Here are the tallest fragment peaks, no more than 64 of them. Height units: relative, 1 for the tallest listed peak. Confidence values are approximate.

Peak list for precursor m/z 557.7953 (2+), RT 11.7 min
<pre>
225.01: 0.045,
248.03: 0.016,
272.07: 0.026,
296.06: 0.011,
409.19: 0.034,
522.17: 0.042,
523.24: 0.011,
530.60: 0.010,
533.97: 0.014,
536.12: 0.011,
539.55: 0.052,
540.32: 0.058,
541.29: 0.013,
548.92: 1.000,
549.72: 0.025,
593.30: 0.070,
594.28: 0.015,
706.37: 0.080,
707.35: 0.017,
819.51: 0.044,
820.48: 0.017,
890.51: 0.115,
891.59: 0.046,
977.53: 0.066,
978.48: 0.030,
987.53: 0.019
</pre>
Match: HSAILGSTGSGK (confidence 99%)
Elemental formula: C46H79N15O17
Theoretical neutral mass: 1113.5778 Da
Share of listed intensity explained: 86%
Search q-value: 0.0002
Assigned peaks:
- 225.01: b2
- 409.19: b4
- 522.17: b5
- 523.24: b5 isotope
- 548.92: parent-H2O++
- 593.30: y7
- 594.28: y7 isotope
- 706.37: y8
- 707.35: y8 isotope
- 819.51: y9
- 820.48: y9 isotope
- 890.51: y10
- 891.59: y10 isotope
- 977.53: y11
- 978.48: y11 isotope

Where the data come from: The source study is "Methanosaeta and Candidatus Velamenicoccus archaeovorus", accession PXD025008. Experimental condition: run type: fraction series; organism: Methanosaeta and Candidatus Velamenicoccus archaeovorus (enrichment culture); material: cells; medium: methanogenic medium with limonene as carbon source; extract: 10 000 S pellet (10kS cells); fraction: gel slice 04. The sample was digested using trypsin. Acquisition details: instrument LTQ Orbitrap Velos, fragmentation CID. MS2 resolution: low (0.5 m/z tolerance).